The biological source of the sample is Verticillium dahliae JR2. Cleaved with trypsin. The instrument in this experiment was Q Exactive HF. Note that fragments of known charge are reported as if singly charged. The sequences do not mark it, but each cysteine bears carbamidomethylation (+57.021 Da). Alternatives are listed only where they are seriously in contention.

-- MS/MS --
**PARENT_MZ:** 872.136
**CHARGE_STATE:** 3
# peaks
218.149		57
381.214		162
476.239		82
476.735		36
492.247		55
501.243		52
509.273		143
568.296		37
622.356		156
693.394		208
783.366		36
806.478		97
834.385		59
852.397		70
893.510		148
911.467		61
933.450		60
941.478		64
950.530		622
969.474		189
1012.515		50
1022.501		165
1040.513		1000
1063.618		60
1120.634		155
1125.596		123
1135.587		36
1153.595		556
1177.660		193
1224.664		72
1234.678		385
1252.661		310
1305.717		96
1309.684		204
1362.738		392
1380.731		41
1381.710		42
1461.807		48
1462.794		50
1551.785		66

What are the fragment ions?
{"y2 +AK": 218.149, "y3 +Y": 381.214, "y4 +Q": 509.273, "y5 +L": 622.356, "y6 +A": 693.394, "y7 +L": 806.478, "y8 +S": 893.510, "y9 +G": 950.530, "y10 +L": 1063.618, "y11 +G": 1120.634, "y12 +G": 1177.660, "y13 +G": 1234.678, "y14 +A": 1305.717, "y15 +G": 1362.738, "y16 +V": 1461.807, "b5": 501.243, "b10": 969.474, "b11 +A": 1040.513, "b12 +I": 1153.595, "b13 +V": 1252.661, "b14 +G": 1309.684, "b15 +A": 1380.731, "b18 +GGG": 1551.785, "y4-17": 492.247, "b9-18": 852.397, "b10-18^2": 476.239, "b11-18": 1022.501, "b12-18": 1135.587, "b12-18^2": 568.296, "a10": 941.478, "a11": 1012.515, "a12": 1125.596, "a13": 1224.664}

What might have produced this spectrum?
ESGARPGQSVAIVGAGGGLGSLALQYAK
Estimated probability: 99%

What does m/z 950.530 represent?
The signal at m/z 950.530 is annotated y9: the last 9 residues (GSLALQYAK), charge 1+.

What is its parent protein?
alcohol dehydrogenase (BJF96_g4110, A0A2J8CIU0), residues 167 to 194.